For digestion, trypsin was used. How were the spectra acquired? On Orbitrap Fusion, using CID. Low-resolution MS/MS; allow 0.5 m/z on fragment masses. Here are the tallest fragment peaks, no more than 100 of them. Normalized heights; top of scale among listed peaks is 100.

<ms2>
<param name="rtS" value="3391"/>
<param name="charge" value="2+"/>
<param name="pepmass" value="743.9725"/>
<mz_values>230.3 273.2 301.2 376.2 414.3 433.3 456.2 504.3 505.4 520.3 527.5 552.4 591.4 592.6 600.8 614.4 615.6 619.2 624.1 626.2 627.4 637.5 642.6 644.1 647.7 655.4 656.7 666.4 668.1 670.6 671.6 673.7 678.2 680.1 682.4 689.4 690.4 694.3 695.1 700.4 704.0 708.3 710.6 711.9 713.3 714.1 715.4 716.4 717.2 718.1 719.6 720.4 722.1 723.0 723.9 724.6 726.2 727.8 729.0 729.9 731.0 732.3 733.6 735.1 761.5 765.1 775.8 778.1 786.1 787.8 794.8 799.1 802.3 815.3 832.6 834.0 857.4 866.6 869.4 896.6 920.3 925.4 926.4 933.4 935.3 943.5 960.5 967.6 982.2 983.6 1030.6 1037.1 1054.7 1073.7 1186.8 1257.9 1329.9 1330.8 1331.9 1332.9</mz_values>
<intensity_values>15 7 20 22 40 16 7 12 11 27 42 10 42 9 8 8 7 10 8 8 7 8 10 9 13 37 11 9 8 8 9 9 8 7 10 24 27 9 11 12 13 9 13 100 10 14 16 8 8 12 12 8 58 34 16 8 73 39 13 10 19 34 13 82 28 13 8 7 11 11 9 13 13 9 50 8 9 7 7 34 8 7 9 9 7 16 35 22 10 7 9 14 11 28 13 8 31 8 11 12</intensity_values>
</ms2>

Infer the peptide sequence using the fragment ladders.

Charge 2+ and m/z 743.9725 put the neutral mass of the precursor at 1485.930 Da.

y series from the C-terminal end, starting value H2O + H+ (19.018):
y1 376.2: +357.2 = K(+229.16)
y2 433.3: +57.1 = G
y3 520.3: +87.0 = S
y4 591.4: +71.1 = A
y(n) 761.5: +170.1 = possibly A + V, or G + L/I (order not shown)
y(n) 832.6: +71.1 = A
y(n) 960.5: +127.9 = Q
y(n) 1073.7: +113.2 = L/I
y(n) 1186.8: +113.1 = L/I
Delta (MH+ - last y): 300.1 = A with the terminal +229.16

In the b series, reading runs from the N-terminus and begins at a proton (1.007):
b1 301.2: +300.2 = A with the terminal +229.16
b2 414.3: +113.1 = L/I
b3 527.5: +113.2 = L/I
b4 655.4: +127.9 = Q
b6 896.6: +241.2 = possibly L/I + Q (order not shown)
b7 967.6: +71.0 = A
b8 1054.7: +87.1 = S
Taking water and the last b ion from MH+ leaves 414.2 = possibly G + K(+229.16) (order not shown)

Together the steps give (tmt)-ALLQA[170.1 Da]ASGK(tmt), with each open stretch written as its mass. Read L as L or I.

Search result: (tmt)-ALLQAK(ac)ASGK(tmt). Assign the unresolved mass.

The gap of 170.1 is K(ac), calculated 170.106.
Its calculated mass is 1485.928 Da, and the precursor gives 1485.930.

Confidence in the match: 99%
Assignments: y1 +K(tmt) (376.2) | y2 +G (433.3) | y3 +S (520.3) | y4 +A (591.4) | y5 +K(ac) (761.5) | y6 +A (832.6) | y7 +Q (960.5) | y8 +L (1073.7) | y9 +L (1186.8) | b1 +(tmt)-A (301.2) | b2 +L (414.3) | b3 +L (527.5) | b4 +Q (655.4) | b6 +AK(ac) (896.6) | b7 +A (967.6) | b8 +S (1054.7) | y7-NH3 (943.5) | b4-H2O (637.5) | a1 (273.2) | precursor-H2O++ (735.1) | y4 13C (592.6)